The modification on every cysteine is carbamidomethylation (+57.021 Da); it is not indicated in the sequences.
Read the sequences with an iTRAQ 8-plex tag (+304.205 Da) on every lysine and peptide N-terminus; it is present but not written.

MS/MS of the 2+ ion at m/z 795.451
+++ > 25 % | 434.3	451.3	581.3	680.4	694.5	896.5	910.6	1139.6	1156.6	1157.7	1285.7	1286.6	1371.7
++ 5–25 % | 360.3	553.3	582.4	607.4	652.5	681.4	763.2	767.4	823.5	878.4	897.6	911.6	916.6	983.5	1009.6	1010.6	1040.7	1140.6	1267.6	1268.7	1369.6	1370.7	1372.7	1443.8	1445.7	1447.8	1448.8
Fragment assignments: 451.3 = y1+, 607.4 = y3+, 694.5 = y4+, 823.5 = y5+, 910.6 = y6+, 1009.6 = y7+, 1156.6 = y8+, 434.3 = b1+, 581.3 = b2+, 680.4 = b3+, 767.4 = b4+, 896.5 = b5+, 983.5 = b6+, 1040.7 = b7+, 1139.6 = b8+, 878.4 = b5-H2O+, 553.3 = a2+, 652.5 = a3+, 582.4 = b2+ isotope, 681.4 = b3+ isotope, 897.6 = b5+ isotope, 911.6 = y6+ isotope, 1010.6 = y7+ isotope, 1140.6 = b8+ isotope, 1157.7 = y8+ isotope
Suggested sequence: EFVSESGVK [99%]
Mods: only the fixed ones
Elemental formula: C57[13C]14H116N16[15N]2O22
Protein: Zinc finger protein 512 (Zfp512, A0A8I6A0X6)
Measured neutral mass: 1588.887 Da
Order not fixed by the main ion series: none

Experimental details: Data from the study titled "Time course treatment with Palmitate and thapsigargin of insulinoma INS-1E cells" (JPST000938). Source species: Rattus rattus. Experimental condition: material: INS-1E insulinoma cells; strain: INS-1E. The proteins were cleaved with trypsin. Note that the data were acquired on LTQ Orbitrap Velos with CID fragmentation. Fragments were measured at unit resolution, so match them within 0.5 m/z.